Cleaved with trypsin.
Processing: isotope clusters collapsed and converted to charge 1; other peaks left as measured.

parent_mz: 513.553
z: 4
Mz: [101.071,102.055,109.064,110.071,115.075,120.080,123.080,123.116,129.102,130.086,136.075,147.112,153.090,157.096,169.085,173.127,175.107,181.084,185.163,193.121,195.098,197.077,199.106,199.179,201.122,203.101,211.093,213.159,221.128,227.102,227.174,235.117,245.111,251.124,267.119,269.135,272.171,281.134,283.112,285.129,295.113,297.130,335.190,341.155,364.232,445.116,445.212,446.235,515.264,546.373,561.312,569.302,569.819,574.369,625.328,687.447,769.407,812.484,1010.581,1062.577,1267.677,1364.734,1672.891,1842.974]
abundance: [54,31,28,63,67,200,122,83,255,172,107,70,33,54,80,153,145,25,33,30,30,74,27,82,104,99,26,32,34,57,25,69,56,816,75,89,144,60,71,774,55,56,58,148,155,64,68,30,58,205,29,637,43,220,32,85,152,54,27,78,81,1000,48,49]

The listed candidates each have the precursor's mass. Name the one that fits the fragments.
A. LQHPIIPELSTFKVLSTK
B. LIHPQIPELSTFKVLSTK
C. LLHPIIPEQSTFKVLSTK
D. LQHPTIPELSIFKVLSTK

The answer is LLHPIIPEQSTFKVLSTK, option C. Match counts for b and y ions: 3 for A, 5 for B, 10 for C and 2 for D.

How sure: secure, 99%
Assignments:
mz,ion
147.112,y1
335.190,y3
1010.581,y9
569.819,y10++
1267.677,y11
1364.734,y12
227.174,b2
364.232,b3
574.369,b5
687.447,b6
129.102,y1-H2O
130.086,y1-NH3
561.312,y10-NH3++
199.179,a2
546.373,a5
101.071,immonium Q
102.055,immonium E
110.071,immonium H
120.080,immonium F